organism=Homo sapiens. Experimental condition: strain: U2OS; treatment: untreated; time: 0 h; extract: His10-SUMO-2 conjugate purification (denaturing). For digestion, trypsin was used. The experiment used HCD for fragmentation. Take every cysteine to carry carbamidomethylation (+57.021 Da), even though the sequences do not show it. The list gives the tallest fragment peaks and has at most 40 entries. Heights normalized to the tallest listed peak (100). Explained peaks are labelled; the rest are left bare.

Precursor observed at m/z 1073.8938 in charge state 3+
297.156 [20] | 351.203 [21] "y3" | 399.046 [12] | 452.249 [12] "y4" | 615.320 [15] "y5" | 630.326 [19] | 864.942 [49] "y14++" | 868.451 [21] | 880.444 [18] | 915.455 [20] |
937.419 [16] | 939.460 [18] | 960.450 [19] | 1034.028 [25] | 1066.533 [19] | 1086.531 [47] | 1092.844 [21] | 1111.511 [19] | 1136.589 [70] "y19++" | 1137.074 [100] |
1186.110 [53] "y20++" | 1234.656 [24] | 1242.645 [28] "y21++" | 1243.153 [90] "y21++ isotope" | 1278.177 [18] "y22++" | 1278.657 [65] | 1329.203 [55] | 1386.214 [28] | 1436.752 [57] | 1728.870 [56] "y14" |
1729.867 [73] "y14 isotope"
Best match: SLFTNTALVTQQSVPIERIPNMYYTFGK as its M+1 isotope
Match confidence: 0.60
Other possibilities: SLFTNTALVTQ(deam)QSVPIERIPNMYYTFGK - 0.10; SLFTNTALVTQQ(deam)SVPIERIPNMYYTFGK - 0.10; SLFTN(deam)TALVTQQSVPIERIPNMYYTFGK - 0.10
Taxon: Homo sapiens